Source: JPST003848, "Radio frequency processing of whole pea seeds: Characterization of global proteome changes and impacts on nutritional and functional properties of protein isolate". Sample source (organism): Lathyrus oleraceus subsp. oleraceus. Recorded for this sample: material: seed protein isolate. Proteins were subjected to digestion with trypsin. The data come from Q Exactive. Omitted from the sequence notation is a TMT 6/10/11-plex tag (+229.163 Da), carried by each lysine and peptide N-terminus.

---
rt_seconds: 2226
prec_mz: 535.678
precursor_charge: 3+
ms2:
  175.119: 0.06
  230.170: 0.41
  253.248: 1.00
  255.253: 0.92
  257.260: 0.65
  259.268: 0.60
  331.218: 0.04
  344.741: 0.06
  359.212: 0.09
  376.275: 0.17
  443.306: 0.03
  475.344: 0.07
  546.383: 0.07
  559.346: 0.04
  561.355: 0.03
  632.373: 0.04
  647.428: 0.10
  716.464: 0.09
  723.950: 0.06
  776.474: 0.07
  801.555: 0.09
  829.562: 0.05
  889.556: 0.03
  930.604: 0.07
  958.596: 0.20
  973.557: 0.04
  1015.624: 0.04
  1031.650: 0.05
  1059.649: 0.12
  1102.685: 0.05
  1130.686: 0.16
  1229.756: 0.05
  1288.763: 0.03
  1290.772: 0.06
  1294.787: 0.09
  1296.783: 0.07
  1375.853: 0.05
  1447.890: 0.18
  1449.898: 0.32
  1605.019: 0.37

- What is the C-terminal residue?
  K, lysine.

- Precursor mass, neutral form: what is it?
  Applying (m/z − 1.00728) × 3 yields 1604.012 Da.

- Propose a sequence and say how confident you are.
  EKIETAVK
How sure: high

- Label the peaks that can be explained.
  {"intact tag": 230.17, "p": 1605.02, "b4": 958.60, "y1": 376.28, "b6": 1130.69, "b5": 1059.65, "y4": 647.43, "a3": 801.56, "b2": 716.46, "b1": 359.21, "a4": 930.60, "y2": 475.34, "y3": 546.38, "y5": 776.47, "b7": 1229.76, "a6": 1102.69, "a5": 1031.65, "b3": 829.56, "a1": 331.22, "y6": 889.56}

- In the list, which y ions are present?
  y1, y2, y3, y4, y5 and y6.

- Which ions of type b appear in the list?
  b1, b2, b3, b4, b5, b6 and b7.